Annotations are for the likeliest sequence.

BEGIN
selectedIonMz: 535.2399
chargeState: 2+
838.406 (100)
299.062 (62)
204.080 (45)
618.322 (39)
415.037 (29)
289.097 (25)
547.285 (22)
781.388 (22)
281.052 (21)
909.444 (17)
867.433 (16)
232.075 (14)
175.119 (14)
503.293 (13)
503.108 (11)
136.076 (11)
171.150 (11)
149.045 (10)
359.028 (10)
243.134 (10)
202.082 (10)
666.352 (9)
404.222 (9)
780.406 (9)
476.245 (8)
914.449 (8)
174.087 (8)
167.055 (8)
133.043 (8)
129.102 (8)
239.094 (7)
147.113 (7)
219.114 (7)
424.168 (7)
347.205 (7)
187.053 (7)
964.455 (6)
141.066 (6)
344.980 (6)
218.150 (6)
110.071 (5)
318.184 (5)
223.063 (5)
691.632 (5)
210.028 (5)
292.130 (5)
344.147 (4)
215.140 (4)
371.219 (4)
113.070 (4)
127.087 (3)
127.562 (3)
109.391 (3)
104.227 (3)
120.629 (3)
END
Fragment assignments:
m/z 175.119: y1 +R
m/z 347.205: y3 +TA
m/z 476.245: y4 +E
m/z 547.285: y5 +A
m/z 618.322: y6 +A
m/z 781.388: y7 +Y
m/z 838.406: y8 +G
m/z 909.444: y9 +A
m/z 232.075: b2 +C(cam)A
m/z 289.097: b3 +G
m/z 133.043: a1
m/z 204.080: a2
m/z 292.130: AGY internal
m/z 136.076: Imm-Y
Peptide matches: {"C(cam)AGYAAETAR": 0.99}
Elemental formula: C43H68N14O16S
Calculated mass: 1068.4658 Da
Error: -0.6 ppm
Intensity explained: 47%
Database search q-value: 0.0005
Neutral mass: 1068.465 Da
Order not fixed by the main ion series: T8-A9

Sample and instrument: Source organism: Drosophila melanogaster. Sample details: strain: S2 cell line; material: cells; extract: anti-HA immunoprecipitate, in-gel digest. Proteins were digested with trypsin. Mass spectrometer used: Orbitrap Fusion Lumos. The software merged each recognised isotope cluster into one peak at charge 1.